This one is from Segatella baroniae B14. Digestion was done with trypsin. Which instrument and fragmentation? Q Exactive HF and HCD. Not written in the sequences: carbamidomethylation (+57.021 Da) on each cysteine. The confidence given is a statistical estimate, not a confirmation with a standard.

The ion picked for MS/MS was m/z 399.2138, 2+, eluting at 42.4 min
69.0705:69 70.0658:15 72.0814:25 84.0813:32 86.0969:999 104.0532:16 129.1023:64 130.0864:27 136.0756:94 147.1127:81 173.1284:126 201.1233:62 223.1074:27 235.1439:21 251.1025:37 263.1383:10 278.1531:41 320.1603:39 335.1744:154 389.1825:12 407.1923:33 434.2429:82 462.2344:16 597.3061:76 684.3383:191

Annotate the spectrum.
147.1127 [y1], 278.1531 [y2], 335.1744 [y3], 434.2429 [y4], 597.3061 [y5], 684.3383 [y6], 201.1233 [b2], 129.1023 [y1-H2O], 130.0864 [y1-NH3], 173.1284 [a2], 223.1074 [SY-CO internal], 235.1439 [YV-CO internal], 251.1025 [SY internal], 263.1383 [YV internal], 320.1603 [YVG internal], 407.1923 [SYVG internal], 72.0814 [imm. V], 84.0813 [imm. K-NH3], 86.0969 [imm. L/I], 104.0532 [imm. M], 136.0756 [imm. Y]

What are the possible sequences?
ISYVGMK, probability 99%

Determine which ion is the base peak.
The peak at m/z 86.0969 comes from imm. L/I, that is, the immonium ion of leucine or isoleucine.

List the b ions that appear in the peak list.
b2.